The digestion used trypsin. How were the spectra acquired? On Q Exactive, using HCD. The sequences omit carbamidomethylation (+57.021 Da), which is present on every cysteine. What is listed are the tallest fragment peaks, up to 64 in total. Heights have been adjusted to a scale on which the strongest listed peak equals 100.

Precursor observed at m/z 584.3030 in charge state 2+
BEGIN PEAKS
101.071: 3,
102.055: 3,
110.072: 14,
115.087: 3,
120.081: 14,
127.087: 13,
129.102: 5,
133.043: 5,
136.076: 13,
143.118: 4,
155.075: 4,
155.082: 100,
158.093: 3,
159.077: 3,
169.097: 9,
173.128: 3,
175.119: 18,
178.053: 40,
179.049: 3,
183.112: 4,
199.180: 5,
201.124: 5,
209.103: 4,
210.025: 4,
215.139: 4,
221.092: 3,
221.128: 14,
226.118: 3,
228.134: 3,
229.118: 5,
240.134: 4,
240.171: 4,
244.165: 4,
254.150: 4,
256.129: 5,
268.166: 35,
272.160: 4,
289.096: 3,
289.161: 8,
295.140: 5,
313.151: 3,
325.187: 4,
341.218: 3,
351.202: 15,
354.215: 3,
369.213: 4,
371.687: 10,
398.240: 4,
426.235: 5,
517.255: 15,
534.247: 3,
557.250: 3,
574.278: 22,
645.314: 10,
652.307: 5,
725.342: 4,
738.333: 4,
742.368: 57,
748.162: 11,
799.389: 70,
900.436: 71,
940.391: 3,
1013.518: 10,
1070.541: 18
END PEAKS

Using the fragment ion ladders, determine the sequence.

The precursor ion (m/z 584.3030, charge 2+) has a neutral mass of 1166.591 Da.

The y ions, taken from the C-terminus, build up from water plus a proton (19.018):
y1 175.119: +156.101 = R
y ion 289.161: +114.042 = a gap consistent with N, or G + G
y ion 517.255: +228.094 = perhaps D + L/I, or E + V, or M + P, or N + N (order unknown)
y ion 574.278: +57.023 = G
y ion 645.314: +71.036 = A
y ion 742.368: +97.054 = P
y ion 799.389: +57.021 = G
y ion 900.436: +101.047 = T
y ion 1013.518: +113.082 = L/I
y ion 1070.541: +57.023 = G
The last y ion falls 97.06 short of MH+, which corresponds to P

Reading from the N-terminal end, the b series starts at a proton (1.007):
b2 155.082: +154.075 = perhaps G + P (order unknown)
b3 268.166: +113.084 = L/I
b4 369.213: +101.047 = T
b5 426.235: +57.022 = G

Combined: PGLTGPAG[228.094 Da][114.042 Da]R. These steps give only the mass of each gap. Leu and Ile weigh the same, so both are written L.

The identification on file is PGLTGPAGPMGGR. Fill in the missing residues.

228.094 Da is PM, whose residues add up to 228.093.
114.042 Da is GG, whose residues add up to 114.043.
The peptide's calculated mass is 1166.587 Da.

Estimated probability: 99%
Fragment matches: 127.09 a(2); 155.08 b(2); 158.09 y(1)-NH3; 159.08 int. TG; 169.10 int. PA; 175.12 y(1); 215.14 int. LT; 226.12 int. GPA; 240.17 a(3); 254.15 int. GLT-H2O; 256.13 int. TGP; 268.17 b(3); 272.16 int. GLT; 289.16 y(3); 341.22 a(4); 351.20 b(4)-H2O; 369.21 b(4); 371.69 y(8)^2; 398.24 a(5); 426.24 b(5); 517.26 y(5); 557.25 y(6)-NH3; 574.28 y(6); 645.31 y(7); 725.34 y(8)-NH3; 742.37 y(8); 799.39 y(9); 900.44 y(10); 1013.52 y(11); 1070.54 y(12)